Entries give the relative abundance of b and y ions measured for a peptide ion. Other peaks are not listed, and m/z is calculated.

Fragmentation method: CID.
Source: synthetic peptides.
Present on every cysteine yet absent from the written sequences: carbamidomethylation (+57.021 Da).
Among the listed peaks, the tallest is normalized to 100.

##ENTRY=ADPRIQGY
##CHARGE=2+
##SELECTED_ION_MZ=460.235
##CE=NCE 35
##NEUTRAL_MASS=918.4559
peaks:
738.389  4 "b7"
733.399  31 "y6"
681.368  15 "b6"
553.309  4 "b5"
480.245  1 "y4"
440.225  2 "b4"
424.717  2 "y7^2"
369.698  1 "b7^2"
367.161  100 "y3"
239.103  13 "y2"
187.071  10 "b2"
182.081  5 "y1"

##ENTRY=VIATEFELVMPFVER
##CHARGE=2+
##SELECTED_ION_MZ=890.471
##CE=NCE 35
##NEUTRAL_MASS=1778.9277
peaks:
1496.745  1 "y12"
1476.781  2 "b13"
1395.698  2 "y11"
1377.712  1 "b12"
1266.655  10 "y10"
1133.591  34 "b10"
1119.587  9 "y9"
1002.551  49 "b9"
990.544  16 "y8"
903.482  13 "b8"
877.460  17 "y7"
790.398  11 "b7"
784.395  2 "y13^2"
778.392  100 "y6"
661.356  2 "b6"
647.351  94 "y5"
550.298  2 "y4"
514.287  2 "b5"
403.230  2 "y3"
304.162  2 "y2"

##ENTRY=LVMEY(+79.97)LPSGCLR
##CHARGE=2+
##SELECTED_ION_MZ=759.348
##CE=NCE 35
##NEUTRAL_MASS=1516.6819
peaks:
1343.578  2 "b11"
1305.537  10 "y10"
1230.493  2 "b10"
1174.496  11 "y9"
1045.454  25 "y8"
1013.441  1 "b8"
926.409  2 "b7"
829.357  30 "b6"
802.424  23 "y7"
716.273  19 "b5"
702.806  3 "y11^2"
689.340  86 "y6"
653.272  100 "y10^2"
592.287  5 "y5"
587.752  3 "y9^2"
505.255  7 "y4"
473.243  4 "b4"
448.234  2 "y3"
344.200  3 "b3"
288.203  1 "y2"

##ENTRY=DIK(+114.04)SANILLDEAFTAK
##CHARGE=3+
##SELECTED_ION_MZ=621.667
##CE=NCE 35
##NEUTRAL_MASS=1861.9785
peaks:
1082.620  3 "b9"
1007.541  12 "y9"
969.536  26 "b8"
894.457  84 "y8"
874.483  2 "y15^2"
858.944  6 "b15^2"
856.452  40 "b7"
823.425  6 "b14^2"
817.941  36 "y14^2"
781.373  100 "y7"
772.901  28 "b13^2"
743.368  10 "b6"
699.367  22 "b12^2"
696.872  6 "y13^2"
666.346  24 "y6"
663.849  9 "b11^2"
653.356  6 "y12^2"
629.325  4 "b5"
599.327  19 "b10^2"
560.816  7 "y10^2"
558.288  6 "b4"
541.814  67 "b9^2"
537.303  25 "y5"
504.274  24 "y9^2"
485.272  40 "b8^2"
471.256  38 "b3"
466.266  46 "y4"
447.732  30 "y8^2"
428.730  23 "b7^2"
391.190  3 "y7^2"
372.188  2 "b6^2"
333.676  1 "y6^2"
319.198  19 "y3"
233.637  1 "y4^2"
229.118  10 "b2"
218.150  4 "y2"

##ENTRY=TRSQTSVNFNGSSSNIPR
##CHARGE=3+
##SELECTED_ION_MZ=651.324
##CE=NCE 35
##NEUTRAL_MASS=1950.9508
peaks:
1192.571  3 "y11"
1135.549  3 "b10"
1078.528  5 "y10"
1021.506  6 "b9"
931.459  19 "y9"
889.427  6 "b17^2"
874.438  20 "b8"
847.908  3 "y16^2"
840.900  100 "b16^2"
817.416  34 "y8"
804.392  3 "y15^2"
784.358  8 "b15^2"
760.395  31 "y7"
740.363  5 "y14^2"
727.337  3 "b14^2"
689.839  3 "y13^2"
683.821  5 "b13^2"
673.363  31 "y6"
661.326  11 "b6"
646.323  8 "y12^2"
640.305  62 "b12^2"
596.789  19 "y11^2"
586.331  27 "y5"
574.294  8 "b5"
568.278  34 "b10^2"
539.767  19 "y10^2"
511.257  30 "b9^2"
499.299  11 "y4"
473.247  6 "b4"
466.233  9 "y9^2"
437.723  8 "b8^2"
409.212  3 "y8^2"
385.256  17 "y3"
380.701  8 "y7^2"
331.167  3 "b6^2"
272.172  73 "y2"
258.156  3 "b2"

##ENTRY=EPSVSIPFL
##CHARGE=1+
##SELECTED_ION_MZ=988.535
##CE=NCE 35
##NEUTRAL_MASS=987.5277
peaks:
857.440  9 "b8"
762.440  1 "y7"
710.372  1 "b7"
613.319  100 "b6"
576.339  4 "y5"
500.235  3 "b5"
489.307  6 "y4"
413.203  3 "b4"
376.223  23 "y3"